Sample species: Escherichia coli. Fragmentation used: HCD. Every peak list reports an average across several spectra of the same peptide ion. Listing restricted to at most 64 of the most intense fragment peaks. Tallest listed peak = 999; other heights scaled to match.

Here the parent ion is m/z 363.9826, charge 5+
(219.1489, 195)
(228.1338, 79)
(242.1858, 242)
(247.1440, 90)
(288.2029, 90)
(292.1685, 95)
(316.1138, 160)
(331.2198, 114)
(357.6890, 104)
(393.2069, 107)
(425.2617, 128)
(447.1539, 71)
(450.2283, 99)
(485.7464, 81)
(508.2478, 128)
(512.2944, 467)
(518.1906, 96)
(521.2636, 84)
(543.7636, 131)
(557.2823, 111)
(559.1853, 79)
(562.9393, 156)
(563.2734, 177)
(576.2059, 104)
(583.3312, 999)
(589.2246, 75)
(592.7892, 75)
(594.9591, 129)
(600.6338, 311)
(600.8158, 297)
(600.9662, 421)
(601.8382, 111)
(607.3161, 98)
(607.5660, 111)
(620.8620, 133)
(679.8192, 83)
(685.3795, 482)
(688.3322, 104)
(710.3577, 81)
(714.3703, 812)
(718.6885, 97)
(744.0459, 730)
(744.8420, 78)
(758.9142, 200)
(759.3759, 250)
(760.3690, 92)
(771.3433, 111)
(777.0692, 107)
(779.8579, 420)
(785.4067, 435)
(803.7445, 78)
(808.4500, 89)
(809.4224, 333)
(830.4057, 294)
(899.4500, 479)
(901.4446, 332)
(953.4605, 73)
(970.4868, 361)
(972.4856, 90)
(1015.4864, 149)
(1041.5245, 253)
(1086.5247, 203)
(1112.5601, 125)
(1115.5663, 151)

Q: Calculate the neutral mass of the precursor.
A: 1814.877 Da [(m/z − 1.00728) × 5].

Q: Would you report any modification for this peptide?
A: Yes, oxidation on M6.

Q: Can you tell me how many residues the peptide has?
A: The peptide is 17 residues long.

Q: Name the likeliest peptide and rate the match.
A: LKAEDM[Oxidation]AAANAMASHLR (0.99)

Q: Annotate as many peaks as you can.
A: 242.1858 (b2), 288.2029 (y2), 292.1685 (y5++), 316.1138 (int AED), 357.6890 (y6++), 393.2069 (y7++), 425.2617 (y3), 450.2283 (y8++), 485.7464 (y9++), 512.2944 (y4), 521.2636 (y10++), 583.3312 (y5), 714.3703 (y6), 785.4067 (y7), 899.4500 (y8), 953.4605 (y9-NH3), 970.4868 (y9), 1041.5245 (y10), 1112.5601 (y11)

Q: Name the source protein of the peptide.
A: Cysteine--tRNA ligase (cysS, P21888), residues 369 to 385.

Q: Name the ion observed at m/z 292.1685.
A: Peak m/z 292.1685 -> y5++: the last 5 residues (ASHLR), charge 2+.